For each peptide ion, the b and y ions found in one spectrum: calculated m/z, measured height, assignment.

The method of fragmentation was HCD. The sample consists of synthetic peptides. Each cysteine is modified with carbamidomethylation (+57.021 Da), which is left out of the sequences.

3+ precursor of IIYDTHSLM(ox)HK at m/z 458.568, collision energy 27
147.113 | 5 y1
227.175 | 11 b2
284.172 | 4 y2
384.695 | 4 y6 2+
431.207 | 2 y3
435.219 | 18 y7 2+
492.732 | 10 y8 2+
544.291 | 2 y4
574.264 | 100 y9 2+
630.806 | 39 y10 2+
631.323 | 31 y5
768.382 | 4 y6
869.430 | 3 y7
984.457 | 3 y8

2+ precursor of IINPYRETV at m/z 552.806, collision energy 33
118.086 | 3 y1
219.134 | 2 y2
227.175 | 25 b2
341.218 | 5 b3
382.701 | 16 y6 2+
439.722 | 2 y7 2+
504.278 | 4 y4
667.341 | 7 y5
764.394 | 85 y6
878.437 | 100 y7
991.521 | 12 y8

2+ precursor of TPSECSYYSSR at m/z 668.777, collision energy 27
175.119 | 2 y1
199.108 | 20 b2
262.151 | 3 y2
286.140 | 5 b3
349.183 | 10 y3
415.182 | 11 b4
461.690 | 7 y7 2+
512.246 | 13 y4
569.727 | 8 y9 2+
575.213 | 4 b5
618.253 | 100 y10 2+
662.245 | 2 b6
675.310 | 13 y5
762.342 | 24 y6
825.308 | 1 b7
922.372 | 39 y7
988.372 | 2 b8
1051.415 | 18 y8
1138.447 | 40 y9
1235.500 | 3 y10